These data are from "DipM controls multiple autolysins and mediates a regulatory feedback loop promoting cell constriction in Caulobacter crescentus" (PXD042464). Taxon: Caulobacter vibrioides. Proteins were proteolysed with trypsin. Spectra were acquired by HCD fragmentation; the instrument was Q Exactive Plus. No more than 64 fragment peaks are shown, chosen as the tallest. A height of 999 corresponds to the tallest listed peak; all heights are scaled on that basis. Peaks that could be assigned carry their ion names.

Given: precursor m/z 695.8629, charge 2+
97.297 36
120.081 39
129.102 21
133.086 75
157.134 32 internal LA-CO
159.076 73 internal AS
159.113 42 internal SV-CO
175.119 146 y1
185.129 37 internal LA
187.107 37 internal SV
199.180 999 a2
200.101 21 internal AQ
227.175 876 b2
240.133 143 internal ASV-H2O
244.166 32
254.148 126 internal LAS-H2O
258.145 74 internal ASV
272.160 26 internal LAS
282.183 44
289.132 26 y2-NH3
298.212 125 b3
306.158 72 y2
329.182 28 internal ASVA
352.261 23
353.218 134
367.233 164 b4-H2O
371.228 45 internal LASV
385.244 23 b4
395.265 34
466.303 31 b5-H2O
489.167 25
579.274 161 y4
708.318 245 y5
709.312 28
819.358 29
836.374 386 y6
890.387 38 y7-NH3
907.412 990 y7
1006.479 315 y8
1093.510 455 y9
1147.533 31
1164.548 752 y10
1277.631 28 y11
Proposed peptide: LLASVAQEC(cam)LMR
Confidence in the match: secure, 99%
Alternative assignments: none
Chemical formula: C58H103N17O18S2
Calculated monoisotopic mass: 1389.7108 Da
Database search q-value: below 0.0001
Species: Caulobacter vibrioides
Measured neutral mass: 1389.711 Da
Stretches of unproven order: C9-L10